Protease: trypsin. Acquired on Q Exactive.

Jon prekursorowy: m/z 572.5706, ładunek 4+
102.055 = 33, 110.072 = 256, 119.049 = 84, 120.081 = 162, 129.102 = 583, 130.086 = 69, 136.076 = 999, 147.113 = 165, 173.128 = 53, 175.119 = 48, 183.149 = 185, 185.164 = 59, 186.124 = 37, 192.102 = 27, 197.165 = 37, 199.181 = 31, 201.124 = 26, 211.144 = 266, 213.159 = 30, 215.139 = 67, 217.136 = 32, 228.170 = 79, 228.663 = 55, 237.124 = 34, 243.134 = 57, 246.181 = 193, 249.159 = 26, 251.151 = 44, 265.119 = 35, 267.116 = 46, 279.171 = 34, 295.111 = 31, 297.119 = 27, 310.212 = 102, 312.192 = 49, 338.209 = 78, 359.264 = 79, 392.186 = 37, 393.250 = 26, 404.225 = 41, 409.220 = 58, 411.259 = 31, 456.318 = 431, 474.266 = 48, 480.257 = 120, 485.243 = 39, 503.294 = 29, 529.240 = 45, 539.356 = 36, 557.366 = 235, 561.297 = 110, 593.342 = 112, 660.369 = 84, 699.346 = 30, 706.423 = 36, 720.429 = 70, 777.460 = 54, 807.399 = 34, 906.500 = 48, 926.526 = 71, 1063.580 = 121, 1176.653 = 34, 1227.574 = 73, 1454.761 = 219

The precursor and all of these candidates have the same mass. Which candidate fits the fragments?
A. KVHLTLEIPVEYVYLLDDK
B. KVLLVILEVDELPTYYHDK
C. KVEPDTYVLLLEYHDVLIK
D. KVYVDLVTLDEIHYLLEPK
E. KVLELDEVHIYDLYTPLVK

It's E: KVLELDEVHIYDLYTPLVK. b and y ions matched: 3 for A, 2 for B, 2 for C, 2 for D and 12 for E.

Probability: 99%
Labelled peaks: imm. E 102.055; imm. H 110.072; y1-H2O 129.102; y1-NH3 130.086; imm. Y 136.076; y1 147.113; internal VL-CO 185.164; b2-NH3 211.144; internal VL 213.159; internal LE-CO 215.139; b2 228.170; y4++ 228.663; internal YT-CO 237.124; internal LE 243.134; y2 246.181; internal HI 251.151; internal YT 265.119; internal PLV 310.212; internal TPL 312.192; y3 359.264; internal TPLV 411.259; y4 456.318; internal HIYD 529.240; y5-H2O 539.356; y5 557.366; y6 720.429; b8 926.526; b9 1063.580; b10 1176.653; b12 1454.761